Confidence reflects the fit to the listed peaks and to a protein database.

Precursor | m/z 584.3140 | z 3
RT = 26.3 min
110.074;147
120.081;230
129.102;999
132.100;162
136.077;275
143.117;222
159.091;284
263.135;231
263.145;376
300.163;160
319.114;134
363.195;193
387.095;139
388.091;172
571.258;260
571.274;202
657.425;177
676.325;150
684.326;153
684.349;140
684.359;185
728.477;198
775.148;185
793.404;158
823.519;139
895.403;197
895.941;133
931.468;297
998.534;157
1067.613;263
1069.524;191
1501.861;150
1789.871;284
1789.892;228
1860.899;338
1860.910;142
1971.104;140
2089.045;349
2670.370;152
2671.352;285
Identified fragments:
  136.077 immonium Y
  143.117 a2
  300.163 b3
  571.258 y5
  684.349 y6
  1067.613 b10
Proposed peptides: {"VAELKIVADQLCAKYS": "uncertain"}
Neutral mass: 1749.920 Da

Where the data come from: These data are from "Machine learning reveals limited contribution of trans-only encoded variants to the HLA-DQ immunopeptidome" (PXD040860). Source organism: Homo sapiens. HLA-DQ-bound peptides were purified with an HLA-DQ-specific antibody from 16 HLA-homozygous B lymphoblastoid cell lines covering 14 frequent HLA-DQ molecules. The data were used to train and evaluate a peptide presentation predictor and to test whether trans-only HLA-DQ alpha/beta variants contribute to the HLA-DQ immunopeptidome. Each cell line's eluate was fractionated by reversed-phase HPLC, and each fraction was run separately. Recorded for this sample: run type: fraction series; strain: IHW09060; material: HLA-homozygous B lymphoblastoid cells; medium: RPMI with 15% fetal bovine serum and sodium pyruvate; extract: HLA-DQ-bound peptides (SPVL3 antibody affinity eluate); fraction: RP-HPLC fraction 24. The peptides were not produced by a protease digestion step. Source instrument: TripleTOF 5600.